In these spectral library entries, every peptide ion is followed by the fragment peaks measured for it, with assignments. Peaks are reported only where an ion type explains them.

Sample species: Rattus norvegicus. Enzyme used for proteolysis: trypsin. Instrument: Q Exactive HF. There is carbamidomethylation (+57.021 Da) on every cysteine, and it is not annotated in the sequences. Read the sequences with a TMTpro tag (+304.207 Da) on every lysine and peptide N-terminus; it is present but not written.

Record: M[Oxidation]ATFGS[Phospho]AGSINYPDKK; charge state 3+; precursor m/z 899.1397
136.076   103 imm. Y;
305.214   188 intact tag;
451.319   329 y1;
452.248   101 b1;
560.335   86 b3-CH4SO;
624.333   110 b3;
707.403   57 b4-CH4SO;
771.402   128 b4;
828.425   67 b5;
883.620   366 y2;
897.442   86 b6-H3PO4;
968.483   144 b7-H3PO4;
1025.503   79 b8-H3PO4;
1095.699   999 y4;
1112.531   60 b9-H3PO4;
1258.762   326 y5;
1372.809   267 y6;
1572.923   51 y8;
1629.945   86 y9;
1827.017   66 y12-H3PO4;
2695.379   336 prec
Match probability: 95%

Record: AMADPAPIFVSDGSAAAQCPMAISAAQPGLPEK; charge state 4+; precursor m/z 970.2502
120.081   97 imm. F;
155.082   83 PG internal;
183.149   88 PI-CO internal;
200.103   27 AQ internal;
211.144   81 PI internal;
268.166   57 PGL internal;
300.138   55 PMA internal;
305.215   49 intact tag;
348.257   48 a1;
358.213   103 PIF internal;
376.252   33 b1;
389.131   32 CPM internal;
413.222   30 PMAI internal;
451.321   337 y1;
457.282   35 PIFV internal;
460.169   49 CPMA internal;
507.293   32 b2;
578.330   48 b3;
580.363   42 y2;
677.416   843 y3;
693.357   375 b4;
790.410   86 b5;
790.502   56 y4;
833.450   50 a6;
847.524   56 y5;
861.447   999 b6;
944.575   843 y6;
958.500   245 b7;
1043.590   45 a8;
1054.624   32 y7-H2O;
1055.610   58 y7-NH3;
1071.585   434 b8;
1143.672   39 y8;
1214.709   24 y9;
1218.653   306 b9;
1301.743   67 y10;
1317.724   238 b10;
1404.754   47 b11;
1519.781   26 b12;
1576.798   27 b13;
1713.957   28 y14;
1716.863   26 b15-H2O;
2165.043   36 b19
Match probability: 99%

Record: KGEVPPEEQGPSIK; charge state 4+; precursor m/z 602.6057
155.082   35 GP internal;
157.097   43 PS-CO internal;
167.082   30 PS-H2O internal;
185.092   47 PS internal;
186.087   55 QG internal;
195.113   25 PP internal;
224.103   34 GPS-H2O internal;
242.114   35 GPS internal;
305.215   42 intact tag;
356.145   21 PEE internal;
451.320   581 y1;
453.198   76 PPEE internal;
564.404   165 y2;
581.257   64 PPEEQ internal;
633.426   28 y3-H2O;
638.278   31 PPEEQG internal;
651.437   184 y3;
748.489   246 y4;
805.511   114 y5;
895.586   44 a3;
923.581   384 b3;
994.654   161 a4;
1022.649   999 b4;
1119.703   106 b5;
1317.803   50 a7;
1345.798   269 b7;
1446.847   38 a8;
1474.841   220 b8;
1602.900   82 b9;
1641.902   25 b10-H2O;
1659.920   104 b10
Match probability: 99%

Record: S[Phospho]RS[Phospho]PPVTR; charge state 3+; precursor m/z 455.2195
112.087   86 imm. R-NH3;
158.092   71 y1-NH3;
175.119   318 y1;
259.140   48 y2-NH3;
265.672   264 b2-H3PO4(2+);
276.167   54 y2;
285.174   78 y5(2+);
305.214   103 intact tag;
375.235   47 y3;
422.561   97 prec-H3PO4(3+);
472.288   204 y4;
551.331   54 y5-H2O;
552.314   79 y5-NH3;
569.340   999 y5;
638.362   76 y6-H3PO4;
697.335   353 b3-H3PO4
Match probability: 99%